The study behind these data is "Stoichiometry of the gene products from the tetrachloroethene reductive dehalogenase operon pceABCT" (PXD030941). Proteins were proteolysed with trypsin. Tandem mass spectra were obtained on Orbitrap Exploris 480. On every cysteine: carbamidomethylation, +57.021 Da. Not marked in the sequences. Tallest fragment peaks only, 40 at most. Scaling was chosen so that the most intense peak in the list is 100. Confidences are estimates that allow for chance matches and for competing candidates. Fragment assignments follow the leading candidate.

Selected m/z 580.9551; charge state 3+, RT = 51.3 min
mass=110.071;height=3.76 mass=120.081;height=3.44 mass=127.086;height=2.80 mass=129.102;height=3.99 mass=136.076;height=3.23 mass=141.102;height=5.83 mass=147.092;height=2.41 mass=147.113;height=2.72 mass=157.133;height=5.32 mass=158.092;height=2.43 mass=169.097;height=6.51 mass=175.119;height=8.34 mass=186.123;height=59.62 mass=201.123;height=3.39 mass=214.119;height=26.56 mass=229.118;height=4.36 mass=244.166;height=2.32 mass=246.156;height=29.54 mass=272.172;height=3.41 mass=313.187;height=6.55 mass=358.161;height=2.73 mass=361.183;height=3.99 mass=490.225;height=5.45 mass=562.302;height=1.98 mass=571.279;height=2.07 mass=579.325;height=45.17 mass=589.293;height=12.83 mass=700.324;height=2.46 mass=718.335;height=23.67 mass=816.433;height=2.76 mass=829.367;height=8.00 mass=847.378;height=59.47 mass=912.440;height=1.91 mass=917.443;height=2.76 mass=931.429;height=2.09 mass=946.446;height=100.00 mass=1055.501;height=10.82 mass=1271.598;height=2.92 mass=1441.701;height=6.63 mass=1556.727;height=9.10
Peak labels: 175.12 -> y1 +R | 246.16 -> y2 +A | 361.18 -> y3 +D | 816.43 -> y7 | 1271.60 -> y11 | 1441.70 -> y13 +GI | 1556.73 -> y14 +D | 158.09 -> y1-NH3 | 157.13 -> a2
Peptide call: AIDGINPEDEGLRDAR (90%)
Modified residues: none
Elemental formula: C71H117N23O28
Calculated monoisotopic mass: 1739.8438 Da
Matched intensity: 14%
Bonds covered: 7 of 15
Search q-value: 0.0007
Probably mixed in: NVVEEVEDAR (2+), giving 214.12 -> b2 | 313.19 -> b3 | 490.23 -> y4 | 589.29 -> y5 | 718.34 -> y6 | 847.38 -> y7 | 946.45 -> y8